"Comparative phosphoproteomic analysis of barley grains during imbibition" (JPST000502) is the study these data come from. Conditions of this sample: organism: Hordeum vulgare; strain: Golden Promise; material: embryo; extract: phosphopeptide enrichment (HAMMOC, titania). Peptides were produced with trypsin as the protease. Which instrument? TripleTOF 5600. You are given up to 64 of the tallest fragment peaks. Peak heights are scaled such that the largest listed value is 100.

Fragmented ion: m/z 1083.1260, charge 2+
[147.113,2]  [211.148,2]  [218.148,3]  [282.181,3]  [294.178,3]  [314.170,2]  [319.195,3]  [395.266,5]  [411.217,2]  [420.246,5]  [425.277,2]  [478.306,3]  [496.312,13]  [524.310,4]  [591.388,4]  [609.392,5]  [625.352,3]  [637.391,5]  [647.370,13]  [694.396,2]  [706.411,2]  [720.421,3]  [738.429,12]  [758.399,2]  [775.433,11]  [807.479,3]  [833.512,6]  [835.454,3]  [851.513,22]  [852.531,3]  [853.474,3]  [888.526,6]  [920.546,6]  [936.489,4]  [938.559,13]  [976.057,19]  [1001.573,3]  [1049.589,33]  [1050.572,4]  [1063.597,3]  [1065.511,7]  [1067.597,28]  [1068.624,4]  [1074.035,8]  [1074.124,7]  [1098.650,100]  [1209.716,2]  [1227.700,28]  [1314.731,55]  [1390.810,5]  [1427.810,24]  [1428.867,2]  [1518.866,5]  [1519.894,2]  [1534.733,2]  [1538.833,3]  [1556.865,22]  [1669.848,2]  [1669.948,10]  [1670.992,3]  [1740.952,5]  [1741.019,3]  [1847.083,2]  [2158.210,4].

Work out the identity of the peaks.
y(11) at 1098.65; y(13) at 1314.73; b(10)-H2O at 1049.59; b(10) at 1067.60; y(12) at 1227.70; y(14) at 1427.81; y(15) at 1556.87; b(8) at 851.51; y(19)++ at 976.06; y(7) at 647.37; b(9) at 938.56; b(5) at 496.31; b(7) at 738.43; y(8) at 775.43; y(16) at 1669.95; precursor-H2O++ at 1074.12; b(8)-H2O at 833.51; y(9) at 888.53; b(9)-H2O at 920.55; internal PLAI at 395.27; internal PLAIEL at 637.39; b(13) at 1390.81; y(17) at 1740.95; y(4) at 420.25; b(6) at 609.39; b(14) at 1518.87; internal PLAIE at 524.31; b(6)-H2O at 591.39; b(3)-H2O at 294.18; internal PLA at 282.18; b(5)-H2O at 478.31; b(7)-H2O at 720.42; y(15)-H2O at 1538.83; y(2) at 218.15; y(3) at 319.20; b(18) at 1847.08; y(1) at 147.11; b(4) at 425.28; y(8)-NH3 at 758.40; internal AIE at 314.17

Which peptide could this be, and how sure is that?
LTPLAIELSEPIIQGGLTTAK
Probability: 0.99

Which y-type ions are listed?
y1, y2, y3, y4, y7, y8, y9, y11, y12, y13, y14, y15, y16, y17 and y19.

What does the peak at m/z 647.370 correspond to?
The ion y(7) gives the peak at m/z 647.370; it corresponds to the last 7 residues (GGLTTAK), charge 1+.

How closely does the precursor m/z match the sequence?
The calculated value is m/z 1083.1250, and the resulting error is +0.9 ppm.